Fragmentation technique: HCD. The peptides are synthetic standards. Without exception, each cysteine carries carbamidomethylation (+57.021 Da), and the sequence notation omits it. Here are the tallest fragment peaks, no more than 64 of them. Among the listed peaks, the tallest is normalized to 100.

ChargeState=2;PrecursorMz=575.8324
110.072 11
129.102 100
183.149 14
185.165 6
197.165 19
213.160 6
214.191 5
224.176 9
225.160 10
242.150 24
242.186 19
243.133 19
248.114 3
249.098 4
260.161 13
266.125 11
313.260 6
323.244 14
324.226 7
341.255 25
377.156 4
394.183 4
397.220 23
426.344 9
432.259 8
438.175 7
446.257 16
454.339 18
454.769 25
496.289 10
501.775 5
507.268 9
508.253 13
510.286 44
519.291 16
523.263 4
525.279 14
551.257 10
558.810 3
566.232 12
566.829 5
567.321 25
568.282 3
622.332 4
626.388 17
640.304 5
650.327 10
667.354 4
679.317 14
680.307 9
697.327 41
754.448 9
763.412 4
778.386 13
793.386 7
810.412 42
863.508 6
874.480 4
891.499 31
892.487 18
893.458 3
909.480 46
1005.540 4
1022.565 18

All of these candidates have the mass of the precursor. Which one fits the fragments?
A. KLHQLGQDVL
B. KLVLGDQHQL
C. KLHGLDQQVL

The answer is B. Counting the matched b and y ions gives 4 for A, 16 for B and 4 for C.

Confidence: secure, 99%
Fragment annotation: y2 = 260.161, y3 = 397.220, y4 = 525.279, y5 = 640.304, y6 = 697.327, y7 = 810.412, y8 = 909.480, y9 = 1022.565, b2 = 242.186, b3 = 341.255, b4 = 454.339, b6 = 626.388, b7 = 754.448, b8 = 891.499, b8(2+) = 446.257, b9(2+) = 510.286, y2-H2O = 242.150, y2-NH3 = 243.133, y4-H2O = 507.268, y4-NH3 = 508.253, y6-H2O = 679.317, y6-NH3 = 680.307, y7-NH3 = 793.386, y9-NH3 = 1005.540, b2-H2O = 224.176, b2-NH3 = 225.160, b3-H2O = 323.244, b3-NH3 = 324.226, b8-NH3 = 874.480, b9-NH3(2+) = 501.775, a2 = 214.191, a3 = 313.260, a4 = 426.344, a8 = 863.508, prec-H2O(2+) = 566.829, prec-NH3(2+) = 567.321, internal LV-CO = 185.165, internal LV = 213.160, internal QH = 266.125, internal QHQ = 394.183, internal GDQH = 438.175, Imm-H = 110.072